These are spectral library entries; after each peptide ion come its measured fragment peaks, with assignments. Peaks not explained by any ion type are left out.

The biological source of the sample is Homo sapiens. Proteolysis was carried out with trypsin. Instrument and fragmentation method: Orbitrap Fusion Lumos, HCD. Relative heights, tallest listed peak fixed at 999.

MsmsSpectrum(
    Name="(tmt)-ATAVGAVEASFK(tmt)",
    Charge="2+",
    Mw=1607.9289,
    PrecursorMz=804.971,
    mz_array=[230.170, 1037.582, 376.276, 572.362, 473.295, 700.418, 610.378, 810.461, 681.416, 301.208, 402.256, 629.382, 799.491, 1136.641, 999.568, 523.347, 928.533, 909.524, 544.367, 795.966, 273.214, 445.295, 1207.702, 980.557, 1086.608, 455.284, 374.259],
    intensity_array=[999, 439, 381, 374, 372, 301, 267, 256, 254, 240, 234, 231, 207, 194, 189, 169, 169, 168, 158, 157, 150, 136, 134, 114, 101, 84, 71],
    label=["intact tag", "y8+", "y1+", "b4+", "b3+", "b6+", "y3+", "y5+", "y4+", "b1+", "b2+", "b5+", "b7+", "y9+", "b9+", "y2+", "b8+", "y6+", "a4+", "precursor-H2O++", "a1+", "a3+", "y10+", "y7+", "b10+", "b3-H2O+", "a2+"]
)
Estimated probability: 99%